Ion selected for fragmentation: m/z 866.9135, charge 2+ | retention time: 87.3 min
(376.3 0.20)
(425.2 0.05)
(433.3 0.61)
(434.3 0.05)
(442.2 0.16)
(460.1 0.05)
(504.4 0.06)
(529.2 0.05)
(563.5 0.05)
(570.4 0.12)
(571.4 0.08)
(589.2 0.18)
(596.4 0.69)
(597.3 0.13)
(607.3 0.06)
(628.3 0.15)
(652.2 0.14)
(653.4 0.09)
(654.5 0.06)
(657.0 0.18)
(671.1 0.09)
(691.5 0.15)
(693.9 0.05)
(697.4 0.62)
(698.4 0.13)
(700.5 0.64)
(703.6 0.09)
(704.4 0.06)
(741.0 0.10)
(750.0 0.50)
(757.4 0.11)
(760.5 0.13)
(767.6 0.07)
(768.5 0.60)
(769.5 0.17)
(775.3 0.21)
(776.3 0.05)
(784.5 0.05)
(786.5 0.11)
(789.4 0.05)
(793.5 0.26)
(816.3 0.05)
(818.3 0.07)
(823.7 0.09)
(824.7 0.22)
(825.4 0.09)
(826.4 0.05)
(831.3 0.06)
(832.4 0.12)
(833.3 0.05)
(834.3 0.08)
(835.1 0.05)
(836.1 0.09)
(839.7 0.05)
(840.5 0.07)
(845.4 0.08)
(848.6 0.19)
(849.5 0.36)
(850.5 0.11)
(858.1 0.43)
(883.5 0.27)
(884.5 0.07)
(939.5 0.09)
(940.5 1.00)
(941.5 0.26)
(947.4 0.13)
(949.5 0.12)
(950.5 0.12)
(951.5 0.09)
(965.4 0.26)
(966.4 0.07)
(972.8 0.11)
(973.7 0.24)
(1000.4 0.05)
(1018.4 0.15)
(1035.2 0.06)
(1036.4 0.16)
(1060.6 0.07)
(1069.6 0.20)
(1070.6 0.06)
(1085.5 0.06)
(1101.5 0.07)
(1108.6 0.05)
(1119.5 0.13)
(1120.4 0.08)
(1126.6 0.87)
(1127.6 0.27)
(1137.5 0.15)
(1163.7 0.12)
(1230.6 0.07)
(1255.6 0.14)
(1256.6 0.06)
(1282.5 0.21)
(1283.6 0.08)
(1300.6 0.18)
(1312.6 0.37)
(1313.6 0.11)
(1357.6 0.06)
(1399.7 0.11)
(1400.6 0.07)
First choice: FSVSGEGEGDATYGK(+229.16), probability 99%
Intensity explained: 69% | Cleavages seen: 13 of 14 | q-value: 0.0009 | Species: Aequorea victoria
Annotated peaks: 376.3 y1; 433.3 y2; 596.4 y3; 697.4 y4; 768.5 y5; 883.5 y6; 940.5 y7; 1069.6 y8; 1126.6 y9; 1255.6 y10; 1312.6 y11; 657.0 y11 2+; 1399.7 y12; 700.5 y12 2+; 750.0 y13 2+; 607.3 b6; 965.4 b10; 1036.4 b11; 1137.5 b12; 1300.6 b13; 1357.6 b14; 1108.6 y9-H2O; 589.2 b6-H2O; 775.3 b8-H2O; 832.4 b9-H2O; 947.4 b10-H2O; 1018.4 b11-H2O; 1119.5 b12-H2O; 1282.5 b13-H2O; 793.5 y14 2+ or b8; 858.1 prec-H2O 2+; 434.3 y2 13C; 597.3 y3 13C; 698.4 y4 13C; 769.5 y5 13C; 776.3 b8-H2O 13C; 833.3 b9-H2O 13C; 884.5 y6 13C; 941.5 y7 13C; 966.4 b10 13C; 1070.6 y8 13C; 1120.4 b12-H2O 13C; 1127.6 y9 13C; 1256.6 y10 13C; 1283.6 b13-H2O 13C; 1313.6 y11 13C; 1400.6 y12 13C

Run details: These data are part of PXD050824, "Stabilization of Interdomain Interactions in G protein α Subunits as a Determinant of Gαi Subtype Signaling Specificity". Organism: Homo sapiens. The digesting enzyme was trypsin. Instrument and fragmentation method: Orbitrap Fusion, CID. The fragment scans are low resolution (about ±0.5 m/z).